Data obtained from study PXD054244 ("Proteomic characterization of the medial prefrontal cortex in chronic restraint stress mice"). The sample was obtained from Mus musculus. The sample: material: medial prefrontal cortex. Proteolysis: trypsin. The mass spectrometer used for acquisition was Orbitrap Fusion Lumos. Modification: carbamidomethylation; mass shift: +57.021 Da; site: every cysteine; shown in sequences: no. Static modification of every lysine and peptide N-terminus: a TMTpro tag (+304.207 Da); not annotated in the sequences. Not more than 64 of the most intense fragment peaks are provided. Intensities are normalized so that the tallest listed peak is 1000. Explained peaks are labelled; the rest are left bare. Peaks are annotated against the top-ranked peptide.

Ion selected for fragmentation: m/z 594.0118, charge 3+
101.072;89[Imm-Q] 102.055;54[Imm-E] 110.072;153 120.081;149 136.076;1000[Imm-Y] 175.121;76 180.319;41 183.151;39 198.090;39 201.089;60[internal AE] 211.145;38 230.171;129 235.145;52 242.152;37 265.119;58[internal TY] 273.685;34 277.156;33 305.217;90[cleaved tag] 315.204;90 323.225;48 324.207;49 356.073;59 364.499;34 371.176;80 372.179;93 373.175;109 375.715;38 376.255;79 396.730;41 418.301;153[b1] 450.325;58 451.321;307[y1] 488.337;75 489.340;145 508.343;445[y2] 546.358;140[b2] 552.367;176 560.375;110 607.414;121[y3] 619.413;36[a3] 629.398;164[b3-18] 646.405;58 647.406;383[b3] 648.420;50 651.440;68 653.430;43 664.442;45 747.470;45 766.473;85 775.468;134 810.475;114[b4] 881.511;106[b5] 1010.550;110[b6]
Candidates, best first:
* IQTYAEYVGK (prob. 0.99)
Calculated monoisotopic mass: 1779.0064 Da
Error: +4.0 ppm
Explained intensity: 57%
Cleavages seen: 9 of 9
From protein: Poly(A)-specific ribonuclease PARN (Parn, Q8VDG3)
Location: 499-508
Organism: Mus musculus
Stretches of unproven order: none